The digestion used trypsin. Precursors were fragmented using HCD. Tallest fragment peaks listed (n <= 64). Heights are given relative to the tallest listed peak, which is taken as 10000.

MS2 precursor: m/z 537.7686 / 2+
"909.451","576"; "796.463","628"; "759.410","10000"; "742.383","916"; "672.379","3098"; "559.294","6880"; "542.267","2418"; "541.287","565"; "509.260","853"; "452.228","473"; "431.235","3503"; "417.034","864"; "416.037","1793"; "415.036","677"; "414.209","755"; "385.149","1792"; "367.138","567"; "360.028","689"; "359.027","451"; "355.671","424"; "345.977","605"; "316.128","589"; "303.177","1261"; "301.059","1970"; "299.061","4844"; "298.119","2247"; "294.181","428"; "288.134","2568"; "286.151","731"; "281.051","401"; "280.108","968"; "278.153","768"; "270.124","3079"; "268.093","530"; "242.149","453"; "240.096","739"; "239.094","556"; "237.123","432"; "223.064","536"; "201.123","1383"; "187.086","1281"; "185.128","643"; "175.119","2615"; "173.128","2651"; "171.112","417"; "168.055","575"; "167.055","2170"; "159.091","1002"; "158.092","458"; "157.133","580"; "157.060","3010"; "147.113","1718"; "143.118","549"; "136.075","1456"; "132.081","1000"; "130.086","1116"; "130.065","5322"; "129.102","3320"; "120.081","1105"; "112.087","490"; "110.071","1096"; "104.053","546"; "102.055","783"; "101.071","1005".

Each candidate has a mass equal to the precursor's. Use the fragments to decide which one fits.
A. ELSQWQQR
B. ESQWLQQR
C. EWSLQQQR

C, EWSLQQQR.

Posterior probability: 0.99
Labelled peaks: 101.071 [immonium Q]; 102.055 [a1+]; 112.087 [immonium R-NH3]; 158.092 [y1-NH3+]; 159.091 [immonium W]; 173.128 [SL-CO internal]; 175.119 [y1+]; 201.123 [SL internal]; 242.149 [LQ internal]; 286.151 [y2-NH3+]; 288.134 [a2+]; 298.119 [b2-H2O+]; 303.177 [y2+]; 316.128 [b2+]; 385.149 [b3-H2O+]; 414.209 [y3-NH3+]; 431.235 [y3+]; 541.287 [y4-H2O+]; 542.267 [y4-NH3+]; 559.294 [y4+]; 672.379 [y5+]; 742.383 [y6-NH3+]; 759.410 [y6+]